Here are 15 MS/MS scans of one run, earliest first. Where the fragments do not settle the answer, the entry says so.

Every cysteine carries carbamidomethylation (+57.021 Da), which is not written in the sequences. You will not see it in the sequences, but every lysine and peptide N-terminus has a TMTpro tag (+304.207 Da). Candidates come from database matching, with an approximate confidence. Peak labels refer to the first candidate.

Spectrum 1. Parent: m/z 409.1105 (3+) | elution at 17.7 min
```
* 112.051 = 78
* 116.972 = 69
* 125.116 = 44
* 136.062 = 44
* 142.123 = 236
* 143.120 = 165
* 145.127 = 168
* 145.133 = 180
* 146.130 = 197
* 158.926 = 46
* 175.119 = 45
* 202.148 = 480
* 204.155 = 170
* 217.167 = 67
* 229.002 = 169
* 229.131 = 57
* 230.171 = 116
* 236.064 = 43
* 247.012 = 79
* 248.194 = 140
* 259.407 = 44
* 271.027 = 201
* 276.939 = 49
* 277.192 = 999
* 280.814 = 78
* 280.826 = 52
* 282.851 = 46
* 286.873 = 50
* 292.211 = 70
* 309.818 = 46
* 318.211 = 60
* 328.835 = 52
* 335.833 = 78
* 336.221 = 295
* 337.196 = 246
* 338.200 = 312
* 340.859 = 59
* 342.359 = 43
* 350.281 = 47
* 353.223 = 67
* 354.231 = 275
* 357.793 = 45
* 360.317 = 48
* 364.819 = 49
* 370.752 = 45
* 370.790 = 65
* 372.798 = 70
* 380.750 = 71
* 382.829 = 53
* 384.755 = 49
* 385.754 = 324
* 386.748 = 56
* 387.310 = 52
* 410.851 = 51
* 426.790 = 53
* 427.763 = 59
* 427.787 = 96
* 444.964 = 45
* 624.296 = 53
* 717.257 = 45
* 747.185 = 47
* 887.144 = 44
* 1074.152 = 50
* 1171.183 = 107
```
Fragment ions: no ion series assigned
Proposed peptides: no confident match

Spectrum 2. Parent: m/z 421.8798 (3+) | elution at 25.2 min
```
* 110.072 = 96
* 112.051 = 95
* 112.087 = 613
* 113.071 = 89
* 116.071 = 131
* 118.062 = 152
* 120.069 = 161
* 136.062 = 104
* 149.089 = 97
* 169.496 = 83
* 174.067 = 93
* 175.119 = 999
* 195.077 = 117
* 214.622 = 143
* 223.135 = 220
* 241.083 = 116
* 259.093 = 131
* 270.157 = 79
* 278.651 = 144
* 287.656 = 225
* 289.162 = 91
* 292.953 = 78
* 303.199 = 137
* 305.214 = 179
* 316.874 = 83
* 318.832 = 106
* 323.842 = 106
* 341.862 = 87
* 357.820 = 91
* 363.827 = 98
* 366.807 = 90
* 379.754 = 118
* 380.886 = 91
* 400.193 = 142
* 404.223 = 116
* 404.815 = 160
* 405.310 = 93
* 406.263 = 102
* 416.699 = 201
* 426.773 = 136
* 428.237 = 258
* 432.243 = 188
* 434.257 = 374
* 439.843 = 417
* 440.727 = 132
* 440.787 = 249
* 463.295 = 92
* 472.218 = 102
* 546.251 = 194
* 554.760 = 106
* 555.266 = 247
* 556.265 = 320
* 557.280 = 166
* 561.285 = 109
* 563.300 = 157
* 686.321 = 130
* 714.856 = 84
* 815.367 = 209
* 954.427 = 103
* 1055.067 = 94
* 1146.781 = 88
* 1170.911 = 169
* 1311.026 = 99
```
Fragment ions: no ion series assigned
Proposed peptides: unidentified

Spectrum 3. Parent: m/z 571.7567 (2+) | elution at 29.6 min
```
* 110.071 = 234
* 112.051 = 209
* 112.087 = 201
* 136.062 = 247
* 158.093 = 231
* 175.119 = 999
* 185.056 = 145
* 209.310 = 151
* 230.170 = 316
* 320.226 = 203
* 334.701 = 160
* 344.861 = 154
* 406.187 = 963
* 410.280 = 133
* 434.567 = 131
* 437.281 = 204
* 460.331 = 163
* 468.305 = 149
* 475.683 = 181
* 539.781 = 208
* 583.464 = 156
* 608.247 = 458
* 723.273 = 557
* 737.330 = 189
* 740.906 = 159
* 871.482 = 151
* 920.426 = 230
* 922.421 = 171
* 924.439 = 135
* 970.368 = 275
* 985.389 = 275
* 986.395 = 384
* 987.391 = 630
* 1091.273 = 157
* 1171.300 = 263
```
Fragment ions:
175.119 → y1 +R
406.187 → y3 +CA
608.247 → y5 +SD
723.273 → y6 +D
737.330 → b4
158.093 → y1-NH3
112.087 → R-NH3 immonium
Proposed peptides:
1. DDSDCAR: medium

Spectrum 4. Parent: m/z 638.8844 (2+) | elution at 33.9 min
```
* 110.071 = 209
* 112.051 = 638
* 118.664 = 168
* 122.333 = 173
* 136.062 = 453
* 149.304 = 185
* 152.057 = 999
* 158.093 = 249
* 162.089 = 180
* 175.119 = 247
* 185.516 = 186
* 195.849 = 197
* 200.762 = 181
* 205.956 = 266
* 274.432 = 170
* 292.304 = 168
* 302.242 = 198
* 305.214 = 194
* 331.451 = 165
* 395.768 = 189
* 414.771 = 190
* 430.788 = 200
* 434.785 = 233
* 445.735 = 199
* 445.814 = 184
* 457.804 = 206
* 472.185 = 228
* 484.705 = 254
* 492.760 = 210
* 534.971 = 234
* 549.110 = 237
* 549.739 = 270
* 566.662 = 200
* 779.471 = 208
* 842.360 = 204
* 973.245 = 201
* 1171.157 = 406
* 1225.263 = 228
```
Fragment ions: no ion series assigned
Proposed peptides: none found

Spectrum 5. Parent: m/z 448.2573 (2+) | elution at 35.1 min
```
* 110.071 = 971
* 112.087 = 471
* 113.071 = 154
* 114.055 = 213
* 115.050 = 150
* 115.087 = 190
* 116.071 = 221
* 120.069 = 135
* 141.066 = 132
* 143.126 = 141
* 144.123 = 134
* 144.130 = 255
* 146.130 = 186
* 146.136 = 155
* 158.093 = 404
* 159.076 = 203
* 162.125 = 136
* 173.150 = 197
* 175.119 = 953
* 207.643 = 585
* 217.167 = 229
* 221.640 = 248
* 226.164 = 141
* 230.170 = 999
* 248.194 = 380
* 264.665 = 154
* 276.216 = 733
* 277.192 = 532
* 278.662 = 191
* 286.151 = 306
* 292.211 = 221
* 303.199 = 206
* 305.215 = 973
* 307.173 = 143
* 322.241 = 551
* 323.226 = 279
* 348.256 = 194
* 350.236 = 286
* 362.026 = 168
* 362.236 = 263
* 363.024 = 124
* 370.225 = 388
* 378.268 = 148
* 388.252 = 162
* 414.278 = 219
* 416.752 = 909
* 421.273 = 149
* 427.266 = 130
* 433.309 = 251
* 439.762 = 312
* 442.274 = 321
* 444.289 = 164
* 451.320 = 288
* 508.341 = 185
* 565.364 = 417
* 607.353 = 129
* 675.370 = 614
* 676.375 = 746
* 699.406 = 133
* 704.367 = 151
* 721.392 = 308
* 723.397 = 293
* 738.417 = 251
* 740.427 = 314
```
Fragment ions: no ion series assigned
Proposed peptides: no reliable match

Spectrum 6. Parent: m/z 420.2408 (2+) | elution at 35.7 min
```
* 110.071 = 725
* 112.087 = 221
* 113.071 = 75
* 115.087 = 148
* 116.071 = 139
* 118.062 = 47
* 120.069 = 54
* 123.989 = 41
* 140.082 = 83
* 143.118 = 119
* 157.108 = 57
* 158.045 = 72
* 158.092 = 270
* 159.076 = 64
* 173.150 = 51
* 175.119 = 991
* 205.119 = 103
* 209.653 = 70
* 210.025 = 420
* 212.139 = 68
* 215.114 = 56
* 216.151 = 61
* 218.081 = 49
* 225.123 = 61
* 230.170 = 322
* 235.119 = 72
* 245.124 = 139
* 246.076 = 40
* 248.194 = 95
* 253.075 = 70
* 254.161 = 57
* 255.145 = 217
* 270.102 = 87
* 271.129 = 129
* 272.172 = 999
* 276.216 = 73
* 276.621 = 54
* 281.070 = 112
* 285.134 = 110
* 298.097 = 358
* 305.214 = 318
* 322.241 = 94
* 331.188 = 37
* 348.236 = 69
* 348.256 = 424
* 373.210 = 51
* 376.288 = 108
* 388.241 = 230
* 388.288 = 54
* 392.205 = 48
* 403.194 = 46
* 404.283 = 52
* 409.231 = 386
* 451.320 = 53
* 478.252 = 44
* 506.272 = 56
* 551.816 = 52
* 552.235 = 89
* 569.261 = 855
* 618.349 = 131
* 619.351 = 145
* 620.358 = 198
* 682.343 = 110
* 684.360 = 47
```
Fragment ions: no ion series assigned
Proposed peptides: no peptide assigned

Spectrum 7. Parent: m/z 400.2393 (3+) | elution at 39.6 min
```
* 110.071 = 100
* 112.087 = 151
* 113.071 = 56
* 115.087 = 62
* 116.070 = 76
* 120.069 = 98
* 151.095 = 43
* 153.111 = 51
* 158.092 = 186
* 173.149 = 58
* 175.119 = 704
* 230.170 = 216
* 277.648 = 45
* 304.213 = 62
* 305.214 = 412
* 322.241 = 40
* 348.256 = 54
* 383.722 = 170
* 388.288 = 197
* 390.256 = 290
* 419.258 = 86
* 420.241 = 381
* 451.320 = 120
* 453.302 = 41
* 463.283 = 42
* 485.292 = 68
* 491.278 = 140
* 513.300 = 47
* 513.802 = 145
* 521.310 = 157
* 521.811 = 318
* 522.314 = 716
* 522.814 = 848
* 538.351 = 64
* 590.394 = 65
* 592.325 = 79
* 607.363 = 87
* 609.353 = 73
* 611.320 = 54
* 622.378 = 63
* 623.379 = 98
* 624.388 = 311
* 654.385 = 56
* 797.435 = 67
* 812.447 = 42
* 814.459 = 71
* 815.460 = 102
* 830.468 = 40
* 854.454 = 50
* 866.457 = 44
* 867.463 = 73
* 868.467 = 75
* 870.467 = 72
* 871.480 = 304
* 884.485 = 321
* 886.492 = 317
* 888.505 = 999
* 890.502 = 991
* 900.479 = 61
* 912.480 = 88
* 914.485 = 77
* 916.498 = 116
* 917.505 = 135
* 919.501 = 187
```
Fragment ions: no ion series assigned
Proposed peptides: not identified

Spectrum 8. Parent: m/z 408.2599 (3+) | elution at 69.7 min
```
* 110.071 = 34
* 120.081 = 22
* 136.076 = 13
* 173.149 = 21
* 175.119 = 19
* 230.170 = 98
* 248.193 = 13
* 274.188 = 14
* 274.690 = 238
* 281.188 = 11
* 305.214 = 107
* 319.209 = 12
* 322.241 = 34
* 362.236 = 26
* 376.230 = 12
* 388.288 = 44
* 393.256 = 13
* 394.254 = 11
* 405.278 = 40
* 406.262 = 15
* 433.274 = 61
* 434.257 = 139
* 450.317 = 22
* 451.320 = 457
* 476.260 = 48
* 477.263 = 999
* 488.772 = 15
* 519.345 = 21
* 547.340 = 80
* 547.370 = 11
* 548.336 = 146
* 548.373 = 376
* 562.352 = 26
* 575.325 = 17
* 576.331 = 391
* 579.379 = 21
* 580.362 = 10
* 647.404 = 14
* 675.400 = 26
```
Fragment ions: no ion series assigned
Proposed peptides: no peptide assigned

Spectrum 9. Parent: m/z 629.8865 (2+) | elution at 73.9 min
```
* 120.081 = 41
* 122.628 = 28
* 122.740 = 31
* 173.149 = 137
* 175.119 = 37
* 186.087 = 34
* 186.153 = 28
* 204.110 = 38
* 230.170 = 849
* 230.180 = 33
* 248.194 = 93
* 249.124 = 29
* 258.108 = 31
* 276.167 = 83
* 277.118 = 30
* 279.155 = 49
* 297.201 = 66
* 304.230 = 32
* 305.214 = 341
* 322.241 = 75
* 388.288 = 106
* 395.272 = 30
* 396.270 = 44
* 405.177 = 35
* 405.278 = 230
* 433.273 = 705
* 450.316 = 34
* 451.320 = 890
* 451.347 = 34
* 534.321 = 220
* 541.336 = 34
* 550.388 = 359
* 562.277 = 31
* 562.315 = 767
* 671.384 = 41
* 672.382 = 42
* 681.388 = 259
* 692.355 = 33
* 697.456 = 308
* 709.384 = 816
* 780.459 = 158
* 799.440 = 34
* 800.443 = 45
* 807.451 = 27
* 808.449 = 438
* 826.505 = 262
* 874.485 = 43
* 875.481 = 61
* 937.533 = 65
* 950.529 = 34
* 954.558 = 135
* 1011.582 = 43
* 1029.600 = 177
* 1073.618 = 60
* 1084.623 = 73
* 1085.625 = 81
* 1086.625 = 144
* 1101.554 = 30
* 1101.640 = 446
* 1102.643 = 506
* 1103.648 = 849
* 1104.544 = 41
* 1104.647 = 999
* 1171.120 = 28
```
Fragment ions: no ion series assigned
Proposed peptides: none found

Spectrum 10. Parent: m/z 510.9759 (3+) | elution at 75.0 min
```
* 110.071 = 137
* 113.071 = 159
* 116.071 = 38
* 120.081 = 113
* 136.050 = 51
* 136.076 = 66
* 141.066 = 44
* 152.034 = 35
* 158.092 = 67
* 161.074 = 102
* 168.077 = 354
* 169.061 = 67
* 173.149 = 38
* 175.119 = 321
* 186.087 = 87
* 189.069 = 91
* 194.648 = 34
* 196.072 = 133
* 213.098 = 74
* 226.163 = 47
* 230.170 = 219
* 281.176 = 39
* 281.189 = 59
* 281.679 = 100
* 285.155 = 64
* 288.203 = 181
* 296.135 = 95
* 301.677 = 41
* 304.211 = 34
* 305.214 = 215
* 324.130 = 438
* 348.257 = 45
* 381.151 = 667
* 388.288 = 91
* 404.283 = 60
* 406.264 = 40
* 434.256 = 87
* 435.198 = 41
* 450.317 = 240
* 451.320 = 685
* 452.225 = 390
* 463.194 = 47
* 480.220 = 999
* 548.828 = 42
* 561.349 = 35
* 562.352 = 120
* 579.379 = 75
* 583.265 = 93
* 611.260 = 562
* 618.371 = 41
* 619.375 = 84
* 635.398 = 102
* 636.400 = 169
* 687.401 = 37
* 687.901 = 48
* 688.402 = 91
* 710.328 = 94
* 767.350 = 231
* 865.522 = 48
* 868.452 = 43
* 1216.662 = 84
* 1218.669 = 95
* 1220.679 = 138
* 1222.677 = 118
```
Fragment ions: no ion series assigned
Proposed peptides: unidentified

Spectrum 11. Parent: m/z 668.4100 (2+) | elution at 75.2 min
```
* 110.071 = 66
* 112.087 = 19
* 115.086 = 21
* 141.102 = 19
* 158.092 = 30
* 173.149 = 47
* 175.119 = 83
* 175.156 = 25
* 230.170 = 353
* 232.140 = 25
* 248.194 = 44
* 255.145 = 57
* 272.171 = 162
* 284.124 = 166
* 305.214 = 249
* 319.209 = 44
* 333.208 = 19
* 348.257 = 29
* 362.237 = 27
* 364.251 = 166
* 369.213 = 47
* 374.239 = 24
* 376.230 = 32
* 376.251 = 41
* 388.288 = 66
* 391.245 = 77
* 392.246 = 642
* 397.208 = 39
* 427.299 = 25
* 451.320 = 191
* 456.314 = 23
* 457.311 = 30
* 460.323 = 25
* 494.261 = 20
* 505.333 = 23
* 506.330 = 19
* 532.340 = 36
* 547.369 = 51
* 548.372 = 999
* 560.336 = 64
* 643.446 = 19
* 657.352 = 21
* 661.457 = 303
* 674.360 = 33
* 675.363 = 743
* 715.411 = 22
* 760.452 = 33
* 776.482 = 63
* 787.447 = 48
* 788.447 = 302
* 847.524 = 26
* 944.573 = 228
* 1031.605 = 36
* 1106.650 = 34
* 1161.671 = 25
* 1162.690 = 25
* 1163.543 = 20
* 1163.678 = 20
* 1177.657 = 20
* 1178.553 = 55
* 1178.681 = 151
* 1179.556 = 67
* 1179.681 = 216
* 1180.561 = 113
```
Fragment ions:
451.320 → y1 +K
776.482 → y4 +PVE
847.524 → y5 +A
944.573 → y6 +P
392.246 → b1 +S
560.336 → b3 +PA
364.251 → a1
532.340 → a3
397.208 → int APVE
494.261 → int PAPVE
305.214 → cleaved tag
Proposed peptides:
1. SPAPVEK: very low

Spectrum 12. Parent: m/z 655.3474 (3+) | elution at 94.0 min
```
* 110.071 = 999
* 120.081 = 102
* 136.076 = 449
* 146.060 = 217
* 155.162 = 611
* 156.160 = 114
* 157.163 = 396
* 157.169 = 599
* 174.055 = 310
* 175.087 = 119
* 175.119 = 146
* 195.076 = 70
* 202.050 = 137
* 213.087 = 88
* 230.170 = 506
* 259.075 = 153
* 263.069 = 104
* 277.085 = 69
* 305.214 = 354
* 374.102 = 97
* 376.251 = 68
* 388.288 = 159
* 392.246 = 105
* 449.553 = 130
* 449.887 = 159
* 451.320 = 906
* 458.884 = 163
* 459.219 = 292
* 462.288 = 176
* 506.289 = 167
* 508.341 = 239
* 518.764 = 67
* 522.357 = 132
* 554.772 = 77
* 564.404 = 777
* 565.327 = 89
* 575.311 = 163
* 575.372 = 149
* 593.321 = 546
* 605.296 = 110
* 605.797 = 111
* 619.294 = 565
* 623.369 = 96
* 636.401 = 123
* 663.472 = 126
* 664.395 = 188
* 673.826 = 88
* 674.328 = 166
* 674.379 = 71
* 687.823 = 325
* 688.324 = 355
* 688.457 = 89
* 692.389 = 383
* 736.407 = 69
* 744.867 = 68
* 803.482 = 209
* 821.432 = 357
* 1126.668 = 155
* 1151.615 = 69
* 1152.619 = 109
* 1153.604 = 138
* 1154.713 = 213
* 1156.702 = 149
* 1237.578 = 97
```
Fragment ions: no ion series assigned
Proposed peptides: unknown

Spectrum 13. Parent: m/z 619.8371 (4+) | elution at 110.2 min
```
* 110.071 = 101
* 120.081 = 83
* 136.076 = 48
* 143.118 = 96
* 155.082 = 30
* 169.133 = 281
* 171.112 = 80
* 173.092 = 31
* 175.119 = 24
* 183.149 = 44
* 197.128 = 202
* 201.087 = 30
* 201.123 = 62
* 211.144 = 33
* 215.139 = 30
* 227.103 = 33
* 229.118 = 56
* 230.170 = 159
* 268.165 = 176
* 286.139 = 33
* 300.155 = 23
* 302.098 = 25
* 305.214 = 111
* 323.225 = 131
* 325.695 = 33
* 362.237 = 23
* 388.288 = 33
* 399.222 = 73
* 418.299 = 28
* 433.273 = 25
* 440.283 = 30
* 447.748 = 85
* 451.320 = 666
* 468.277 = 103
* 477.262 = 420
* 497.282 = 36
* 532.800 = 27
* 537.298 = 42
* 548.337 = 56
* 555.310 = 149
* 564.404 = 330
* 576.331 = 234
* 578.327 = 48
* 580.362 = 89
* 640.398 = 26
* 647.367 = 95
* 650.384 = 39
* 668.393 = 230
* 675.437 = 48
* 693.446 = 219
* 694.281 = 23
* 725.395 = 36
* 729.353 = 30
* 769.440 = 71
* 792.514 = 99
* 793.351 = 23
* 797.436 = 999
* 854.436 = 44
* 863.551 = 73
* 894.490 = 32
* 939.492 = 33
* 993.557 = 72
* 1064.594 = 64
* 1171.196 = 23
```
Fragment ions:
451.320 → y1 +K
564.404 → y2 +L
792.514 → y4 +LD
418.299 → b1 +L
668.393 → b3 +YS
650.384 → b3-H2O
640.398 → a3
120.081 → F immonium
136.076 → Y immonium
305.214 → cleaved tag
Proposed peptides:
1. LYSNM[Oxidation]FM[Oxidation]FRASLDLK: medium
Probable co-eluting peptide: YSLEPVAVELK, charge 3, m/z 619.37; its peaks: b2 555.310, y3 693.446, b4 797.436, y5 863.551, b5 894.490, b6 993.557, b7 1064.594

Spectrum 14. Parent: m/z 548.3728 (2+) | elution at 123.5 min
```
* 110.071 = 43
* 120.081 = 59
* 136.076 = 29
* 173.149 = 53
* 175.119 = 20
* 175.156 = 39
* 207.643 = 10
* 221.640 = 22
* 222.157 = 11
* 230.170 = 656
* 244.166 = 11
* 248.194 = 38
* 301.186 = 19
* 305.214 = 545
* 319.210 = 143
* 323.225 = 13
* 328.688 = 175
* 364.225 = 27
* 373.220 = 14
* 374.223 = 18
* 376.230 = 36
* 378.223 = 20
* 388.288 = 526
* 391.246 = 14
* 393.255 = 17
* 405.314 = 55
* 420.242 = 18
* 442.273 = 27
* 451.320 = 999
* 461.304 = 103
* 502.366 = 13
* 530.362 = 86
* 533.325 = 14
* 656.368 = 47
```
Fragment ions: no ion series assigned
Proposed peptides: none found

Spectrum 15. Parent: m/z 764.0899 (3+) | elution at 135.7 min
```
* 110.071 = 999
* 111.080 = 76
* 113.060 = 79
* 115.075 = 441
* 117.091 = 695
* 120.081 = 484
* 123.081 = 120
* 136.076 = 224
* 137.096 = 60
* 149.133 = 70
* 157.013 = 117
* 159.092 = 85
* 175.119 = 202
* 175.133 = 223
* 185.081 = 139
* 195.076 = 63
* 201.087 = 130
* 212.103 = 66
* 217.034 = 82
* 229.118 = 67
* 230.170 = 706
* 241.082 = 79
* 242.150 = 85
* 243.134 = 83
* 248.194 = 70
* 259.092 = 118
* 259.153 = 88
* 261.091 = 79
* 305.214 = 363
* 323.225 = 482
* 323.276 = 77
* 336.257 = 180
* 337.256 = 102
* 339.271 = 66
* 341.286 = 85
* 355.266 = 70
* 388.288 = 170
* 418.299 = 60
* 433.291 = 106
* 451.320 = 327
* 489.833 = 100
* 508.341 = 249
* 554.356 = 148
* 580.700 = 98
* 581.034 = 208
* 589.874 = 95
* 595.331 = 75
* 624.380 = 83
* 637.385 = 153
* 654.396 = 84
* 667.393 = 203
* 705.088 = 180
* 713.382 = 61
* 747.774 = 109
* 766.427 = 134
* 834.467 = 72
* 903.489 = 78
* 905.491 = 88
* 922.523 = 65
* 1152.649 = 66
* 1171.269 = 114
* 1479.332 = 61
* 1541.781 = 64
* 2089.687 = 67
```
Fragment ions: no ion series assigned
Proposed peptides: unknown

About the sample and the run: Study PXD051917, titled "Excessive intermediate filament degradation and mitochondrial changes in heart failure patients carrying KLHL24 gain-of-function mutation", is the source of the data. Derived from Homo sapiens. Digestion protease: trypsin. For these measurements the instrument was Orbitrap Exploris 480 and fragmentation was done by HCD.